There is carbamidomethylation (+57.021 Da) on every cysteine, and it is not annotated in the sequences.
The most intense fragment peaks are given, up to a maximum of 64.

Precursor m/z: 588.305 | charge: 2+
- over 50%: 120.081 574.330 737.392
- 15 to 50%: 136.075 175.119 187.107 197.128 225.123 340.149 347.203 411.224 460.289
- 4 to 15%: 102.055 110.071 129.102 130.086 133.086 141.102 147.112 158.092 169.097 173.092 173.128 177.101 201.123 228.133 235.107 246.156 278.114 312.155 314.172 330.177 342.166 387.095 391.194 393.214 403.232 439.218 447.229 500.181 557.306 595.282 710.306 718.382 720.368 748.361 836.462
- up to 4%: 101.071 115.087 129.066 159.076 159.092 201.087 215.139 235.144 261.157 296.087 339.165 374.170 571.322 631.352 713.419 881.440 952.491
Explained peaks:
175.119  y1 +R
246.156  y2 +A
347.203  y3 +T
460.289  y4 +L
574.330  y5 +N
737.392  y6 +Y
836.462  y7 +V
225.123  b2 +(-17.03)-QL
340.149  b3 +D
439.218  b4 +V
158.092  y1-NH3
330.177  y3-NH3
557.306  y5-NH3
720.368  y6-NH3
197.128  a2
312.155  a3
411.224  a4
173.092  int TA
215.139  int LT
228.133  int NL
278.114  int YN
391.194  int YNL
101.071  imm Q
136.075  imm Y
Proposed peptides:
  (-17.03)-QLDVYNLTAR: 99%
Mods: cyclisation to pyroglutamate on the N-terminus
Chemical formula: C52H82N14O17
Theoretical neutral mass: 1174.5982 Da
Matched intensity: 61%

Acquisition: The sample is from Homo sapiens. The sample: run type: fraction series; strain: MHCC97H; material: cells; health: hepatocellular carcinoma; method: Q Exactive, data-dependent LC-MS/MS. MS/MS fragmentation: HCD.